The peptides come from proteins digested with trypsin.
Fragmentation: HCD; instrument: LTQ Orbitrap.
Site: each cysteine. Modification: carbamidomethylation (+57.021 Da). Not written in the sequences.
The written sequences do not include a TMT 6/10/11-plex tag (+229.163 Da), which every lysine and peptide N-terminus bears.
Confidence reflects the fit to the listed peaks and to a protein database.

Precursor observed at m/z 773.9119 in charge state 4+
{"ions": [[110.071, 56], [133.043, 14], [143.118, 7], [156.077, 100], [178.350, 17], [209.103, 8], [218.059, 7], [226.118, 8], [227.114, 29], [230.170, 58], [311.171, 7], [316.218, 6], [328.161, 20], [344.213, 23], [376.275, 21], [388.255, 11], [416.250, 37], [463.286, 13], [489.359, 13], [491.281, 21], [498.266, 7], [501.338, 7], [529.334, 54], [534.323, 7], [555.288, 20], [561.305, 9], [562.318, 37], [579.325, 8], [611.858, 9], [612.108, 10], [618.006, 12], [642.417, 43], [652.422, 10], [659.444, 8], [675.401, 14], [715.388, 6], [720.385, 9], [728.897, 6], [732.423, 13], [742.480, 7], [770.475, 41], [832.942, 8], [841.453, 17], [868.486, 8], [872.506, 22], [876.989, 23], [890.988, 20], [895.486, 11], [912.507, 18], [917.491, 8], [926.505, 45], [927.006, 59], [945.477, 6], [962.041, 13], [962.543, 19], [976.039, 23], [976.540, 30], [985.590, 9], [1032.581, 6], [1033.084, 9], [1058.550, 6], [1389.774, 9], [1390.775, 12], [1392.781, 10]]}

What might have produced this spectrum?
WLLQHTEYRPQVAVICGSGLGGLTAH
Est. probability: 99%

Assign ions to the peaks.
* 110.071 = immonium H
* 133.043 = immonium C(cam)
* 156.077 = y(1)
* 209.103 = y(2)-18
* 218.059 = int CG
* 226.118 = int PQ
* 227.114 = y(2)
* 230.170 = tag ion
* 328.161 = y(3)
* 388.255 = a(1)
* 416.250 = b(1)
* 498.266 = y(5)
* 501.338 = a(2)
* 529.334 = b(2)
* 555.288 = y(6)
* 561.305 = b(11)^3
* 618.006 = b(13)^3
* 642.417 = b(3)
* 720.385 = b(9)-17^2
* 728.897 = b(9)^2
* 742.480 = a(4)
* 770.475 = b(4)
* 832.942 = b(11)-17^2
* 841.453 = b(11)^2
* 890.988 = b(12)^2
* 926.505 = b(13)^2
* 927.006 = b(13)^2 13C
* 976.039 = b(14)^2
* 976.540 = b(14)^2 13C
* 1032.581 = b(15)^2
* 1033.084 = b(15)^2 13C

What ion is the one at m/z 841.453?
At m/z 841.453 the ion is b(11)^2, which denotes the first 11 residues (WLLQHTEYRPQ), charge 2+.

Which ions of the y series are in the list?
y1, y2, y3, y5 and y6.

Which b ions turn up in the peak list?
b1, b2, b3, b4, b9, b11, b12, b13, b14 and b15.